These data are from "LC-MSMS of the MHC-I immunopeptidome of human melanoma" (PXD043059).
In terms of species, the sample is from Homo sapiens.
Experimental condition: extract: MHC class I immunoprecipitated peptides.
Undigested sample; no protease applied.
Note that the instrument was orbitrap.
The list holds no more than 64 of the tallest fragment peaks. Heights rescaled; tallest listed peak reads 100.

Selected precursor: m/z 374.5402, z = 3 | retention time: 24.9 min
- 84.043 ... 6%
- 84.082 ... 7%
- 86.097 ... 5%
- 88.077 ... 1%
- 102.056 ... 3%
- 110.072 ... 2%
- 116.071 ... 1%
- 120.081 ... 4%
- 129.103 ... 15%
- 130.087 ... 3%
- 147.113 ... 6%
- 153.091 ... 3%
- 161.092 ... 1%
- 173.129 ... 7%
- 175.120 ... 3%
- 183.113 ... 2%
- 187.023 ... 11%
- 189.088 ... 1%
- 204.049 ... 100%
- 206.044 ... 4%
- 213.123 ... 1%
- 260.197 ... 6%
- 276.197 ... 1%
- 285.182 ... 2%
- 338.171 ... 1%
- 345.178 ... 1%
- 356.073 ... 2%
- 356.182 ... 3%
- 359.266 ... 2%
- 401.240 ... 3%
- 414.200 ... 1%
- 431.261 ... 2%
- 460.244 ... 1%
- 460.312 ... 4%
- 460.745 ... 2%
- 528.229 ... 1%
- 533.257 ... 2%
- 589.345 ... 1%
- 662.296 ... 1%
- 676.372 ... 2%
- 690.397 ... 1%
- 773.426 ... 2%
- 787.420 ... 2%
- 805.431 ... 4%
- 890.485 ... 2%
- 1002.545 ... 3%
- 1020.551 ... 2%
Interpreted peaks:
| m/z | ion |
|---|---|
| 147.11 | y1 +K |
| 260.20 | y2 +L |
| 359.27 | y3 +V |
| 460.31 | y4 +T |
| 690.40 | y6 +TE |
| 805.43 | y7 +D |
| 1020.55 | y9 +SK |
| 189.09 | b2 +TS |
| 533.26 | b5 +KDT |
| 662.30 | b6 +E |
| 129.10 | y1-H2O |
| 130.09 | y1-NH3 |
| 787.42 | y7-H2O |
| 1002.55 | y9-H2O |
| 414.20 | b4-H2O |
| 161.09 | a2 |
| 84.04 | immonium E-H2O |
| 84.08 | immonium K-NH3 |
| 86.10 | immonium L/I |
| 102.06 | immonium E |
Possible peptides: {"TSKDTETVLK": "near certain, 99%"}
Backbone bonds with an ion: 9 of 9 | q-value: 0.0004 | Precursor neutral mass: 1120.599 Da